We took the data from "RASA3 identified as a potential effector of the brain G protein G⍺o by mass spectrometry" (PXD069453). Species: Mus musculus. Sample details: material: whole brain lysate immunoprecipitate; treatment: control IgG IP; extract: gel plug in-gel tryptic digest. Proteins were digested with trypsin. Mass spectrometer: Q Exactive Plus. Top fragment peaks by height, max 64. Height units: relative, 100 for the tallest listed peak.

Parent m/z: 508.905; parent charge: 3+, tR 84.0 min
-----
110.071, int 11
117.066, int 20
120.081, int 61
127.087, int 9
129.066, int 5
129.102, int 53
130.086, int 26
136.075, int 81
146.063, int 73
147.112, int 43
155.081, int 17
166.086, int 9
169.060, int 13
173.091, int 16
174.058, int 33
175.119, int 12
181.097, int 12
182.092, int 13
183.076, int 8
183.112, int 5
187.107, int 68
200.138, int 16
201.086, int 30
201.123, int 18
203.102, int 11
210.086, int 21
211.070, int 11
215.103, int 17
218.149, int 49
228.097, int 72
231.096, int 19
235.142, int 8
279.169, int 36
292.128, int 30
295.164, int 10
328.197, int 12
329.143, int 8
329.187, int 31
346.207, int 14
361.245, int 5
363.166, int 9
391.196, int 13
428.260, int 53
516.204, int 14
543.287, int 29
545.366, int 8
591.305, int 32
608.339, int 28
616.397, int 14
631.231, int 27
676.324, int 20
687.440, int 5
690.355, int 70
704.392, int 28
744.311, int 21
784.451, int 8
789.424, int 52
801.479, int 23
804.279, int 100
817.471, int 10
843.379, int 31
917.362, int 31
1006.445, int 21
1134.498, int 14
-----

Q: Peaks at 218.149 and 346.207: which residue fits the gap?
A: The residue matching the gap of 128.058 is glutamine (Q), residue mass 128.059.

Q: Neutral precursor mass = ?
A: Mass (neutral) 1523.693 Da, computed as (m/z − 1.00728) × 3.

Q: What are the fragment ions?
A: 129.102 (y1-H2O), 130.086 (y1-NH3), 136.075 (imm(Y)), 146.063 (a1), 147.112 (y1), 174.058 (b1), 200.138 (y2-H2O), 201.123 (y2-NH3), 218.149 (y2), 328.197 (y3-H2O), 346.207 (y3), 363.166 (int. YQA), 391.196 (int. VYQ), 516.204 (int. DDRE), 608.339 (y5), 676.324 (y11++), 704.392 (y6-NH3), 804.279 (b6), 917.362 (b7)

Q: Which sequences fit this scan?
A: (+42.01)-MDDREDLVYQAK
Reliability: 0.99
Could also be: none found

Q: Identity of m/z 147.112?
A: The identity of the m/z 147.112 peak is y1: the last residue (K), charge 1+.

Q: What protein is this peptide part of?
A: 14-3-3 protein epsilon (Ywhae, P62259), residues 1 to 12.